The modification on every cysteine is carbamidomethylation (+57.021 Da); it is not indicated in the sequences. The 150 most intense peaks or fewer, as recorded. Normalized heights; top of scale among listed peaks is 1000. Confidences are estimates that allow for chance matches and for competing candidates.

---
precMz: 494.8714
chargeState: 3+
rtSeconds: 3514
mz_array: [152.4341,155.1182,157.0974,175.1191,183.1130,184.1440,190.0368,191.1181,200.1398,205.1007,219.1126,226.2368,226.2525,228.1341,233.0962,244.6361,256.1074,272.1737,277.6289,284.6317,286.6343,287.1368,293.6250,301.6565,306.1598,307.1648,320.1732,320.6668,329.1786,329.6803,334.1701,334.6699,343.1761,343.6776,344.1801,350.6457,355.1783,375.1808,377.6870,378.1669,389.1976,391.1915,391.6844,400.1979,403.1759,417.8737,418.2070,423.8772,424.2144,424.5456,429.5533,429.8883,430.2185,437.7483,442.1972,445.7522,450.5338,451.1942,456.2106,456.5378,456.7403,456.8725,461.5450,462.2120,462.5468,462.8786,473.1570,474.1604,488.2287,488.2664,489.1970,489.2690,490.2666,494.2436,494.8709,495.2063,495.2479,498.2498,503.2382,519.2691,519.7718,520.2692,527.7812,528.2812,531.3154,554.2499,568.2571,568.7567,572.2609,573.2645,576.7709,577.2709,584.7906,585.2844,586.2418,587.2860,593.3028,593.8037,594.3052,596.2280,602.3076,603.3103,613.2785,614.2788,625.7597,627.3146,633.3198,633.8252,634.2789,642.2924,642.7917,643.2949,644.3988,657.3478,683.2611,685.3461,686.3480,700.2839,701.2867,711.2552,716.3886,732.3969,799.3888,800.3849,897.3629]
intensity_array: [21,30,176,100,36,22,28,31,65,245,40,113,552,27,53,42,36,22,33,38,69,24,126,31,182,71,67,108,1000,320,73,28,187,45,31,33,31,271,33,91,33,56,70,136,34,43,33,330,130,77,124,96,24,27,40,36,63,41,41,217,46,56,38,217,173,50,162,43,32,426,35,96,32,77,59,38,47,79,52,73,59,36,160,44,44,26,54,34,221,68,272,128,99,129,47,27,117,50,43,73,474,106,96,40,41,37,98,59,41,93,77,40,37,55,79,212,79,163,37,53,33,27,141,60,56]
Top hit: TMRNS[Phospho]LNIS[Phospho]MR, 99%
Mods: phosphorylation on S5 and phosphorylation on S9; Chemical formula: C52H97N19O23P2S2; Precursor mass error: +0.2 ppm; Share of listed intensity explained: 46%; Backbone bonds with an ion: 8 of 10; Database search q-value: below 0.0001; Stretches of unproven order: T1-M2, S5-L6
Fragment annotation: y1 at 175.1191; int LN-CO at 200.1398; a2 at 205.1007; int LN at 228.1341; b2 at 233.0962; y4-H3PO4²⁺ at 244.6361; b5-H3PO4²⁺ at 286.6343; b5-H3PO4²⁺ 13C at 287.1368; y4²⁺ at 293.6250; y5-H3PO4²⁺ at 301.6565; y2 at 306.1598; y2 13C at 307.1648; b6-H3PO4²⁺ at 343.1761; b6-H3PO4²⁺ 13C at 343.6776; b6-H3PO4²⁺ 13C2 at 344.1801; y5²⁺ at 350.6457; y3-H3PO4 at 375.1808; b3 at 389.1976; b7-H3PO4²⁺ at 400.1979; b8-H3PO4²⁺ at 456.7403; p-H3PO4³⁺ at 462.2120; p-H3PO4³⁺ 13C at 462.5468; p-H3PO4³⁺ 13C2 at 462.8786; y3 at 473.1570; y3 13C at 474.1604; y4-H3PO4 at 488.2664; p-NH3³⁺ at 489.1970; y4-H3PO4 13C at 489.2690; p³⁺ at 494.8709; p³⁺ 13C at 495.2063; b4 at 503.2382; b5-H3PO4 at 572.2609; b5-H3PO4 13C at 573.2645; y9-H3PO4²⁺ at 576.7709; y9-H3PO4²⁺ 13C at 577.2709; y4 at 586.2418; y5-H3PO4 at 602.3076; y5-H3PO4 13C at 603.3103; y9²⁺ at 625.7597; y10-H3PO4²⁺ at 642.2924; y10-H3PO4²⁺ 13C at 642.7917; y10-H3PO4²⁺ 13C2 at 643.2949; y5-NH3 at 683.2611; b6-H3PO4 at 685.3461; b6-H3PO4 13C at 686.3480; y5 at 700.2839; y5 13C at 701.2867; b7-H3PO4 at 799.3888; b7-H3PO4 13C at 800.3849; b7 at 897.3629

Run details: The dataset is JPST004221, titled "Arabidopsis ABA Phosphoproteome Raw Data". The biological source of the sample is Arabidopsis thaliana. The sample: strain: Col-0; genotype: wild type; material: root; treatment: abscisic acid (ABA); dose: 50 µM; time: 0 min; extract: phosphopeptide enrichment (HAMMOC). Protease used: trypsin. Instrument: Q Exactive (fragmentation by HCD).